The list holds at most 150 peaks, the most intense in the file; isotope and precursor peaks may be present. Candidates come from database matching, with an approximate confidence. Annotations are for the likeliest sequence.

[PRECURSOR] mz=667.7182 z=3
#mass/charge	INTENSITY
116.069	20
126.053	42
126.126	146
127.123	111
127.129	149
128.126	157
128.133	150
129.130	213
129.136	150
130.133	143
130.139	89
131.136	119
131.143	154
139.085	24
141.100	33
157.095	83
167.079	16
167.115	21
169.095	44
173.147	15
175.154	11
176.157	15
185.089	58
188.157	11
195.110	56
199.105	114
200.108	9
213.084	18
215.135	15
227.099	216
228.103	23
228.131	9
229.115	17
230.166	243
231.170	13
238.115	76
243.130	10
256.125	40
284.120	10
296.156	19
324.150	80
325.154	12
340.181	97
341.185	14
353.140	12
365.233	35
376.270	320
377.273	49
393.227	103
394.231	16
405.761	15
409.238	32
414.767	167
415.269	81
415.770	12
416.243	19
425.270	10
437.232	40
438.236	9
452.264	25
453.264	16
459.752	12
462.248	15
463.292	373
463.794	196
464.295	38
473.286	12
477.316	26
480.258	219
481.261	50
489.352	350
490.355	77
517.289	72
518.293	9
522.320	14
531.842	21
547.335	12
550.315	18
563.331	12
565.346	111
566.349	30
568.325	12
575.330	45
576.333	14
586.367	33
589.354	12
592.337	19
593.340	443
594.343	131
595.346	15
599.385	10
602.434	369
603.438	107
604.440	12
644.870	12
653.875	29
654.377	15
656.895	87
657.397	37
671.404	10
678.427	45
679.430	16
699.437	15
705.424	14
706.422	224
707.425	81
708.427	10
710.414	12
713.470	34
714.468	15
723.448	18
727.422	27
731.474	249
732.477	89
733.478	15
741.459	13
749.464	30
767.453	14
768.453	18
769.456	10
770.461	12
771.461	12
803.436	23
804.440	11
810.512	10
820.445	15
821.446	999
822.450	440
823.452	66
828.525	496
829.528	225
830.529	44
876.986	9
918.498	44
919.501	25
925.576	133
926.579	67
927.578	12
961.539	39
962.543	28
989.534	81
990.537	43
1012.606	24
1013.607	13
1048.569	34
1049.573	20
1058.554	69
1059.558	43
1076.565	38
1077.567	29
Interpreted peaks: y1 +K(tmt) = 376.270, y2 +L = 489.352, y3 +L = 602.434, y4 +E = 731.474, y5 +P = 828.525, y5++ = 414.767, y6 +P = 925.576, y6++ = 463.292, y7 +S = 1012.606, b1 +(tmt)-Y = 393.227, b2 +S = 480.258, b3 +L = 593.340, b4 +I = 706.422, b5 +D = 821.446, b6 +P = 918.498, b7 +A = 989.534, b8 +S = 1076.565, y4-H2O = 713.470, y5-H2O = 810.512, y5-H2O++ = 405.761, b2-H2O = 462.248, b3-H2O = 575.330, b5-H2O = 803.436, b8-H2O = 1058.554, a1 = 365.233, a2 = 452.264, a3 = 565.346, a4 = 678.427, a7 = 961.539, a8 = 1048.569, PA-CO internal = 141.100, SP-CO internal = 157.095, SP-H2O internal = 167.079, PP-CO internal = 167.115, PA internal = 169.095, SP internal = 185.089, PP internal = 195.110, PE-CO internal = 199.105, DP internal = 213.084, EL-CO internal = 215.135, PE internal = 227.099, ID internal = 229.115, PAS-H2O internal = 238.115, EL internal = 243.130, PAS internal = 256.125, DPA internal = 284.120, PPE internal = 324.150, PEL internal = 340.181, PPEL internal = 437.232, PELL internal = 453.264, PPELL internal = 550.315, intact tag = 230.166, tag reporter = 126.126, tag reporter = 127.123, tag reporter = 127.129, tag reporter = 128.126, tag reporter = 128.133, tag reporter = 129.130, tag reporter = 129.136, tag reporter = 130.133, tag reporter = 130.139, tag reporter = 131.136, tag reporter = 131.143, PE-CO internal isotope = 200.108, PE internal isotope = 228.103, intact tag isotope = 231.170, PPE internal isotope = 325.154, PEL internal isotope = 341.185, y1 isotope = 377.273, b1 isotope = 394.231, y5++ isotope = 415.269, y5++ 2nd isotope = 415.770, PPEL internal isotope = 438.236, y6++ isotope = 463.794, y6++ 2nd isotope = 464.295, b2 isotope = 481.261, y2 isotope = 490.355, a3 isotope = 566.349, b3-H2O isotope = 576.333, b3 isotope = 594.343, b3 2nd isotope = 595.346, y3 isotope = 603.438, y3 2nd isotope = 604.440, a4 isotope = 679.430, b4 isotope = 707.425, b4 2nd isotope = 708.427, y4-H2O isotope = 714.468, y4 isotope = 732.477, y4 2nd isotope = 733.478, b5-H2O isotope = 804.440, b5 isotope = 822.450, b5 2nd isotope = 823.452, y5 isotope = 829.528, y5 2nd isotope = 830.529, b6 isotope = 919.501, y6 isotope = 926.579, y6 2nd isotope = 927.578, a7 isotope = 962.543, b7 isotope = 990.537, y7 isotope = 1013.607, a8 isotope = 1049.573, b8-H2O isotope = 1059.558, b8 isotope = 1077.567
Assignment: (tmt)-YSLIDPASPPELLK(tmt) 99%
Modified residues: a TMT 6/10/11-plex tag on the N-terminus and a TMT 6/10/11-plex tag on K14 | Elemental formula: C88[13C]8H155N17[15N]2O26 | Cleavages seen: 13 of 13 | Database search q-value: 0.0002 | Measured neutral mass: 2000.133 Da | Residues whose order the peaks leave open: none

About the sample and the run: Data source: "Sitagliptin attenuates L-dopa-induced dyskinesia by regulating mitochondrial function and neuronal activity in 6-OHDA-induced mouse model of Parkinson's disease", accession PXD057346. The analysed material came from Mus musculus. Conditions of this sample: run type: fraction series; material: striatum; mixed conditions: vehicle + L-dopa and sitagliptin + L-dopa; fraction: fraction 07. Digestion protease: trypsin. Spectra were acquired by HCD fragmentation; the instrument was Orbitrap Exploris 240.